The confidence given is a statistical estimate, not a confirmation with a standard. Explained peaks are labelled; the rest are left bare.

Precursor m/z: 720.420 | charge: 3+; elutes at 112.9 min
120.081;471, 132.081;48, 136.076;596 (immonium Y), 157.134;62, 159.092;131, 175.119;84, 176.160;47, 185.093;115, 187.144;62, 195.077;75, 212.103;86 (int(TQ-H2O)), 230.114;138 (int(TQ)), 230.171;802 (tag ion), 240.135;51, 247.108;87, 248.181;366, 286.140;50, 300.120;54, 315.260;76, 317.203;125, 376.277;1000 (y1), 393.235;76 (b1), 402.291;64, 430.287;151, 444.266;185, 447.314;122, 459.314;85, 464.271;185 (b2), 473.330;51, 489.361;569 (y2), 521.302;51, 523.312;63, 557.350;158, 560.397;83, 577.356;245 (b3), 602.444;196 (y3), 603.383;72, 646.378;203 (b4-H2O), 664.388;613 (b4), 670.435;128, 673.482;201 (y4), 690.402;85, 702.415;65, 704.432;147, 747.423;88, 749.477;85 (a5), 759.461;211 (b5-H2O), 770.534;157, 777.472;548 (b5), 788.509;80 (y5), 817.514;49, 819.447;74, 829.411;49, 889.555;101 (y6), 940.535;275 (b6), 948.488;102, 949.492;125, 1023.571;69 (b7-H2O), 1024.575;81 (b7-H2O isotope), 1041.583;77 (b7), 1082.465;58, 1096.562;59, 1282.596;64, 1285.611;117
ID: [TMT6plex]-YALSLYTQTTDALIK[TMT6plex]
How sure: 99%
Other contenders: n/a
Chemical formula: C94[13C]8H165N19[15N]2O29
Explained intensity: 60%
Bonds covered: 13 of 14
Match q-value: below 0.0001
Organism: Mus musculus
Precursor neutral mass: 2158.238 Da
Order taken from the database: Q8-T9

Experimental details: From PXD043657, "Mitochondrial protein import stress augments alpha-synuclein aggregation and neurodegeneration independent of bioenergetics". The analysed material came from Mus musculus. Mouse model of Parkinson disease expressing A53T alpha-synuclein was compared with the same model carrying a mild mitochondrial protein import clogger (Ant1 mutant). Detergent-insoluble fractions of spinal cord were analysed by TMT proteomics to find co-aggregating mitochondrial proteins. Triton X-100 insoluble spinal cord fraction, EasyPep trypsin/Lys-C digestion, TMT labelling, pooled, high-pH reversed-phase fractionation into 8 fractions, 135 min nanoLC gradient, Orbitrap Fusion Lumos, MS2 at 50k resolution. Recorded for this sample: material: spinal cord, Triton X-100 insoluble fraction; extract: 0.5% Triton X-100 insoluble fraction. The peptides result from digestion with trypsin. Spectra from Orbitrap Fusion Lumos.